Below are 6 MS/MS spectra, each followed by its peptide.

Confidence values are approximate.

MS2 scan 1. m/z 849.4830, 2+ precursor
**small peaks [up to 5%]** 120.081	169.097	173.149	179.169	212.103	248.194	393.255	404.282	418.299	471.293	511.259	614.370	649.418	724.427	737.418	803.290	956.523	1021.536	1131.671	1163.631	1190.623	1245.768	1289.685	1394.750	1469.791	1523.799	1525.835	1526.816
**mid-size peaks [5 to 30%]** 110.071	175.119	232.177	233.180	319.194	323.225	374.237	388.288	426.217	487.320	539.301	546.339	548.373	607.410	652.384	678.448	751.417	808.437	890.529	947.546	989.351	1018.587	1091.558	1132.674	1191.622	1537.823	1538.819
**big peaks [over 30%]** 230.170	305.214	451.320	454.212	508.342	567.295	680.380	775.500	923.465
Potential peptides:
#1 [+304.2071]-C[+45.9877]ILAGDPAVGK[+304.2071] (prob. 0.90)
Protein match: Intraflagellar transport protein 27 homolog (Ift27, Q9D0P8)
Protein positions: 8-18
Taxon: Mus musculus
Measured neutral mass: 1696.951 Da
What each peak is: internal-PA 169.097, intact tag 305.214, a1 426.217, y1 451.320, b1 454.212, y2 508.342, a2 539.301, b2 567.295, y3 607.410, y10-NH3++ 614.370, a3 652.384, y4 678.448, b3 680.380, b4 751.417, y5 775.500, b5 808.437, y6 890.529, b6 923.465, y7 947.546, y8 1018.587, b8 1091.558, y9 1131.671, b9 1190.623

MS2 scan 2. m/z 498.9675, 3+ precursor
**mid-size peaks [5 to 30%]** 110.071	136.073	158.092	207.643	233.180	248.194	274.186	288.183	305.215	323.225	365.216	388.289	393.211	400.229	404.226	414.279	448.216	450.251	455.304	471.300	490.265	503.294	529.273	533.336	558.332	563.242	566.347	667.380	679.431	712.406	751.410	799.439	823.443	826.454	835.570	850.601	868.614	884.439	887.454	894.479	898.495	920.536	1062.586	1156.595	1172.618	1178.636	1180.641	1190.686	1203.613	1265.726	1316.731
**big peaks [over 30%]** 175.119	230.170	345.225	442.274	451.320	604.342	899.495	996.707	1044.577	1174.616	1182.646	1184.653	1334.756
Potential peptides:
#1 [+304.2071]-NRPGSLDK[+304.2071] (prob. 0.90)
Mods: a TMTpro tag on the N-terminus and a TMTpro tag on K8
Precursor error: -0.3 ppm
Intensity explained: 15%
Cleavages seen: 5 of 7
Measured neutral mass: 1493.881 Da
What each peak is: b2++ 288.183, intact tag 305.215, b4++ 365.216, y1 451.320, b2-NH3 558.332, y2 566.347, y3 679.431, b4-NH3 712.406, b5-NH3 799.439, y6 920.536, b7 1044.577

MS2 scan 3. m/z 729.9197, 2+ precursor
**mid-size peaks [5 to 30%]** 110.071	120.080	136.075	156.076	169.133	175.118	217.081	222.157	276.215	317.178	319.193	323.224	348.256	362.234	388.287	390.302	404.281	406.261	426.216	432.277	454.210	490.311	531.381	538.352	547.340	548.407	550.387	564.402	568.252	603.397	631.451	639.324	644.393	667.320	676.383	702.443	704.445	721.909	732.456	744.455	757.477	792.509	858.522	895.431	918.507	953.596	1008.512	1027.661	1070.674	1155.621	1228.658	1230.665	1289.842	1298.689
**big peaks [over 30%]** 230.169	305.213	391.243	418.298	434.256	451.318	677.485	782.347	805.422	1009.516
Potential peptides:
#1 [+304.2071]-C[+45.9877]NVDLLK[+304.2071] (prob. 0.90)
Measured neutral mass: 1457.825 Da
What each peak is: intact tag 305.213, a1 426.216, y1 451.318, b1 454.210, y2 564.402, b2 568.252, a3 639.324, b3 667.320, y3 677.485, b4 782.347, y4 792.509, b5 895.431, b6 1008.512

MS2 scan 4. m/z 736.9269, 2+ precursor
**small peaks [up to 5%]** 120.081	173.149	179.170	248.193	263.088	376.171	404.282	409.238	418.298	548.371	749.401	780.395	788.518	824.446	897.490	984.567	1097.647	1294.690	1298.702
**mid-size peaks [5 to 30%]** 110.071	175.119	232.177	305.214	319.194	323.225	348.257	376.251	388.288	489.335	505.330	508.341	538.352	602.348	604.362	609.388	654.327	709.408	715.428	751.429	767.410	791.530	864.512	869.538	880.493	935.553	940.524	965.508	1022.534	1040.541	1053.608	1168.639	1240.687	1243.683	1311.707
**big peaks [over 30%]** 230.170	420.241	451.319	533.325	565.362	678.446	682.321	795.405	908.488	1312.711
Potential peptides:
#1 [+304.2071]-DIC[+45.9877]LIGGK[+304.2071] (prob. 0.90)
Protein match: von Willebrand factor A domain-containing protein 8 (Vwa8, Q8CC88)
Protein positions: 441-448
Taxon: Mus musculus
Measured neutral mass: 1471.839 Da
What each peak is: internal-IC[+45.9877] 263.088, intact tag 305.214, internal-IC[+45.9877]L 376.171, b1 420.241, y1 451.319, a2 505.330, y2 508.341, b2 533.325, y3 565.362, a3 654.327, y4 678.446, b3 682.321, a4 767.410, y5 791.530, b4 795.405, a5 880.493, b5 908.488, y6 940.524, b6 965.508, b7 1022.534, y7 1053.608

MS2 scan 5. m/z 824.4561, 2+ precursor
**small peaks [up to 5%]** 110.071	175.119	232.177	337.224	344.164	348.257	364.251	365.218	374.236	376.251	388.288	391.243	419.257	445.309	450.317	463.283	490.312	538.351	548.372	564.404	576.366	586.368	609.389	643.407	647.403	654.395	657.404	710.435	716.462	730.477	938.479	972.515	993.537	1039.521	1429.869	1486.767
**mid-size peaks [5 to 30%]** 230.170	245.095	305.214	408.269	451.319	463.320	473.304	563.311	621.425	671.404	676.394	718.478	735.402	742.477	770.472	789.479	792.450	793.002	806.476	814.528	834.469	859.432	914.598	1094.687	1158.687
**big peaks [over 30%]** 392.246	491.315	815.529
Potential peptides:
#1 [+304.2071]-NGSLIC[+45.9877]TASK[+304.2071] (prob. 0.90)
Protein match: Coronin-1C (Coro1c, Q9WUM4)
Protein positions: 185-194
Taxon: Mus musculus
Measured neutral mass: 1646.898 Da
What each peak is: intact tag 305.214, b1 419.257, y1 451.319, y2 538.351, b3 563.311, y3 609.389, b4 676.394, y4 710.435, b5 789.479, y5 859.432, b6 938.479, y6 972.515, b7 1039.521

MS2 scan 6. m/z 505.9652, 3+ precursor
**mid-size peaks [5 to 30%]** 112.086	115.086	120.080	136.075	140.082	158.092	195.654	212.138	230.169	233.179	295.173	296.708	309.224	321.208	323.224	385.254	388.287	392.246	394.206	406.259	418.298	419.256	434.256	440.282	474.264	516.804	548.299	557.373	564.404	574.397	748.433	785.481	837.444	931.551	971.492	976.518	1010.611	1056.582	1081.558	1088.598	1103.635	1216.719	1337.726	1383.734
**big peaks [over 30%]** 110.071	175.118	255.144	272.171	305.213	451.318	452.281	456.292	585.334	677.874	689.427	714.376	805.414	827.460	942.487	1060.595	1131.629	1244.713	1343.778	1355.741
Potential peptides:
#1 [+304.2071]-IRDIEEAIPR (prob. 0.99)
Mods: a TMTpro tag on the N-terminus
Precursor error: -0.2 ppm
Intensity explained: 52%
Cleavages seen: 9 of 9
Protein match: Protein wntless homolog (Wls, Q6DID7)
Protein positions: 74-83
Taxon: Mus musculus
Measured neutral mass: 1514.874 Da
What each peak is: imm. R-NH3 112.086, y1-NH3 158.092, y1 175.118, y2-NH3 255.144, y2 272.171, intact tag 305.213, y3 385.254, b1 418.298, y4 456.292, b2-NH3 557.373, b2 574.397, y5 585.334, b3 689.427, y6 714.376, b4-NH3 785.481, y7 827.460, b5 931.551, y8 942.487, b6 1060.595, y9-NH3 1081.558, a7 1103.635, b7 1131.629, a8 1216.719, b8 1244.713

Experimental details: Derived from Mus musculus. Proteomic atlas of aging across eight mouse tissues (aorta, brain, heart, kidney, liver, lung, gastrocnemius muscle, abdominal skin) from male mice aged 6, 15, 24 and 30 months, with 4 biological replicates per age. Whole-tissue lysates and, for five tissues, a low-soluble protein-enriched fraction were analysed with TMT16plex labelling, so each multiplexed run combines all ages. Proteins were proteolysed with trypsin. The instrument in this experiment was Orbitrap Fusion Lumos.